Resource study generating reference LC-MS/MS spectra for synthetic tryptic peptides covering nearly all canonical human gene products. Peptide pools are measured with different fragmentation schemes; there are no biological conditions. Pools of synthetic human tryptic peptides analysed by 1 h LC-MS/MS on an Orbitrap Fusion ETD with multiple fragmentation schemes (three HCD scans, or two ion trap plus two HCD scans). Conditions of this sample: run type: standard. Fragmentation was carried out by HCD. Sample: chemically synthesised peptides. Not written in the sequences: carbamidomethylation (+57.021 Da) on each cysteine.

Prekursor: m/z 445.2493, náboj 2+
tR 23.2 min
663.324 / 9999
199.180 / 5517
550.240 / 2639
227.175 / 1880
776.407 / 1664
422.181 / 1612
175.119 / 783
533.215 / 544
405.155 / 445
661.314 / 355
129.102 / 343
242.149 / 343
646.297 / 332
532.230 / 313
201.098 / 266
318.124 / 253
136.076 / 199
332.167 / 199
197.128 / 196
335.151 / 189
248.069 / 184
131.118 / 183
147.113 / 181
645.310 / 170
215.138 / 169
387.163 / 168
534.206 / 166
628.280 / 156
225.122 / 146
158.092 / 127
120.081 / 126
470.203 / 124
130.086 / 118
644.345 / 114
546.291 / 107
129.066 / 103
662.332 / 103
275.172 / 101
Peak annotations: {"663.32": "y5", "199.18": "a2", "550.24": "y4", "227.18": "b2", "776.41": "y6", "422.18": "y3", "175.12": "y1", "533.22": "y4-17", "405.16": "y3-17", "242.15": "int LQ", "646.30": "y5-17", "532.23": "y4-18", "318.12": "y2-17", "332.17": "y5^2", "335.15": "y2", "248.07": "int SC", "645.31": "y5-18", "158.09": "y1-17"}
Putative peptide: IILQSCR
P(correct): 0.99
Error: -1.2 ppm; Neutral mass: 888.484 Da; Stretches of unproven order: none